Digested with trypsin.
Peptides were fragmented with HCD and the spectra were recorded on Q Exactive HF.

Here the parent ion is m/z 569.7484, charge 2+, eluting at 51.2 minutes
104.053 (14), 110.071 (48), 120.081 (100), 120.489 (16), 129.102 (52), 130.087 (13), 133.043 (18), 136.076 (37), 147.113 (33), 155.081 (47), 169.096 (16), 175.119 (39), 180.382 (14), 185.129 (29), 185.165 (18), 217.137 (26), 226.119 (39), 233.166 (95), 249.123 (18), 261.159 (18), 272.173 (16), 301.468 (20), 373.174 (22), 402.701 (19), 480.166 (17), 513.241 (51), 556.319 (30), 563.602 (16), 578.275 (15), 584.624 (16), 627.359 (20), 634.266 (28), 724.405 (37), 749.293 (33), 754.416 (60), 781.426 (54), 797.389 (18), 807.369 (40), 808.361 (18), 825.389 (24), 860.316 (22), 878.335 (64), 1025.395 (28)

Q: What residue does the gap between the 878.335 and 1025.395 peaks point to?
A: The residue mass of phenylalanine (F) is 147.068, which matches the gap of 147.060.

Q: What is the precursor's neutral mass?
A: The expression (m/z − 1.00728) × 2 evaluates to 1137.482 Da.

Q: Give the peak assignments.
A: 120.081 = immonium F; 129.102 = y1-H2O; 130.087 = y1-NH3; 147.113 = y1; 233.166 = a2; 261.159 = b2; 373.174 = y3-NH3; 634.266 = y5; 749.293 = b6; 860.316 = y7-H2O; 878.335 = y7; 1025.395 = y8

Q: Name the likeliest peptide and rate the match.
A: LFEDDENEK, probability 0.99